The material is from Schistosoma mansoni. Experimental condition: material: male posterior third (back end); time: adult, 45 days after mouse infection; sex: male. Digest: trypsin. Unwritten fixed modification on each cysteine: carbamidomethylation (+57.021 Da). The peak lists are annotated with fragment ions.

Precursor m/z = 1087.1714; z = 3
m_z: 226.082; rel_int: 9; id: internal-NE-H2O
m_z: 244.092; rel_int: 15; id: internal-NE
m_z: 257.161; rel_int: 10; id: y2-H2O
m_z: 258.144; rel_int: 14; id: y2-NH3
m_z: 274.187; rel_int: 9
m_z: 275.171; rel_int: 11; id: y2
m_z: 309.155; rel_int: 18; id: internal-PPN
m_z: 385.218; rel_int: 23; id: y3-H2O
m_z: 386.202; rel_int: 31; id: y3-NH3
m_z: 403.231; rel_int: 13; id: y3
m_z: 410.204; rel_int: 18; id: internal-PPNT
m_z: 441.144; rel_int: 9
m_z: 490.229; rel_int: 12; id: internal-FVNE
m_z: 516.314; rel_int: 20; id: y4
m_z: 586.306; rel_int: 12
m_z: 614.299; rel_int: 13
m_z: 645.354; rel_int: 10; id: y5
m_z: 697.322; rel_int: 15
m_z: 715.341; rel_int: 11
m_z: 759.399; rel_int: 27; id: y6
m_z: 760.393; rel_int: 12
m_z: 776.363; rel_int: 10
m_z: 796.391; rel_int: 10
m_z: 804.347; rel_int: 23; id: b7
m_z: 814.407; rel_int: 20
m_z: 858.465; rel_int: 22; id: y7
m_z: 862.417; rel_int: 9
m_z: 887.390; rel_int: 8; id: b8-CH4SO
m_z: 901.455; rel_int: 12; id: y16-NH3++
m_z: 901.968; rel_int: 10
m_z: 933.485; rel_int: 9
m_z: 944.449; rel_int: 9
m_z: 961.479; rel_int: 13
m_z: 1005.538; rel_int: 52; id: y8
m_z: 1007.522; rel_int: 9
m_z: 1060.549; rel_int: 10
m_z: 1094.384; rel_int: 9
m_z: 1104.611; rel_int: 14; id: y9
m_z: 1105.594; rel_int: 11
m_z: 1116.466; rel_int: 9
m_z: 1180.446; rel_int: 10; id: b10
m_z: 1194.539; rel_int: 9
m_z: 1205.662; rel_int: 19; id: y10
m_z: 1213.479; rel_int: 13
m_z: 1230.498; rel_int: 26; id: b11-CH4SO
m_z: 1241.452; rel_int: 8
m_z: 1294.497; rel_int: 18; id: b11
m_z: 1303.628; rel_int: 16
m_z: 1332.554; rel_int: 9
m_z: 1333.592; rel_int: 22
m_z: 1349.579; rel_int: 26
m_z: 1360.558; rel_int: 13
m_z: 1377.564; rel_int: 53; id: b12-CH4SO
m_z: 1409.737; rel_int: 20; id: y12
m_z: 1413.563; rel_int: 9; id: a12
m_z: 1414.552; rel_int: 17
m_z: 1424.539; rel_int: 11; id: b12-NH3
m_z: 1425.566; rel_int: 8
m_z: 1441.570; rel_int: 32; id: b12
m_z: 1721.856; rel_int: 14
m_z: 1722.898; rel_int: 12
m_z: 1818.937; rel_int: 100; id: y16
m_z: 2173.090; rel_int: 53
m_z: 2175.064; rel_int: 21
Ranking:
* SITSDYHM[+15.9949]DNNFPPNTGFTVFVNEIQQK (confidence 99%)
Mods: oxidation on M8
Share of listed intensity explained: 59%
Cleavages seen: 14 of 27
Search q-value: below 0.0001
Source protein: Tetraspanin (G4VS95)
Position in protein: 142-169